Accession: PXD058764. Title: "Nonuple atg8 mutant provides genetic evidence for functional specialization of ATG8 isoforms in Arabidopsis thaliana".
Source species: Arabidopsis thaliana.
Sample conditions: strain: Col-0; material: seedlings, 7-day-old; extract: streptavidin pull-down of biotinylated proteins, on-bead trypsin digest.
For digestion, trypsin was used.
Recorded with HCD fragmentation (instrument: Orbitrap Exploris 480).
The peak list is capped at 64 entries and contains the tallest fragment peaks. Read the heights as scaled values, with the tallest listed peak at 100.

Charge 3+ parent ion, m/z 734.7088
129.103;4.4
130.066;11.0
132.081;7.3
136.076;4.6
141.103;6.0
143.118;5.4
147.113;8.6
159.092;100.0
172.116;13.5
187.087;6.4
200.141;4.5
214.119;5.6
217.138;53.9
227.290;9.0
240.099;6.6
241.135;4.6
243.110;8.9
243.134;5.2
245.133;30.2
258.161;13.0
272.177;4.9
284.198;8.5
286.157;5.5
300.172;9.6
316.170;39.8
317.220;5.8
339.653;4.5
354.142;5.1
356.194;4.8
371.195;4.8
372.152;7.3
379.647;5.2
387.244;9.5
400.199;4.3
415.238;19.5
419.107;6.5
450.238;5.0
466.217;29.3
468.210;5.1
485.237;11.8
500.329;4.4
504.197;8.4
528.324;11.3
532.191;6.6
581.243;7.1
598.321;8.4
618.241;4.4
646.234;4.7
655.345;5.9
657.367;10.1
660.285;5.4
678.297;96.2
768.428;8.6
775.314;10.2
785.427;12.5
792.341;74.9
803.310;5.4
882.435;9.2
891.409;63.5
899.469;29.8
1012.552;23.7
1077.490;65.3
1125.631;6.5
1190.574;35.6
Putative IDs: {"MLAVLEQNILWVNPDC(mmts)GLK": "confident"}
Elemental formula: C98H160N24O27S3
Monoisotopic mass: 2201.1047 Da
Error: -0.1 ppm
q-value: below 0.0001
Measured neutral mass: 2201.105 Da
Fragment assignments: y1-H2O+ (129.103) | y1+ (147.113) | immonium W (159.092) | int(VN) (214.119) | a2+ (217.138) | int(QN) (243.110) | int(LE) (243.134) | b2+ (245.133) | int(WV-CO) (258.161) | int(LW-CO) (272.177) | int(LAV) (284.198) | int(WV) (286.157) | int(LW) (300.172) | b3+ (316.170) | y3+ (317.220) | y6++ (339.653) | int(EQN-H2O) (354.142) | int(QNI) (356.194) | int(LEQ) (371.195) | int(EQN) (372.152) | a4+ (387.244) | int(WVN) (400.199) | b4+ (415.238) | int(PDC(mmts)G) (419.107) | y4+ (466.217) | int(LEQN) (485.237) | a5+ (500.329) | b5+ (528.324) | int(PDC(mmts)GL) (532.191) | y5+ (581.243) | b6+ (657.367) | y6-H2O+ (660.285) | y6+ (678.297) | y7-NH3+ (775.314) | b7+ (785.427) | y7+ (792.341) | b8-NH3+ (882.435) | y8+ (891.409) | b8+ (899.469) | b9+ (1012.552) | y9+ (1077.490) | b10+ (1125.631) | y10+ (1190.574)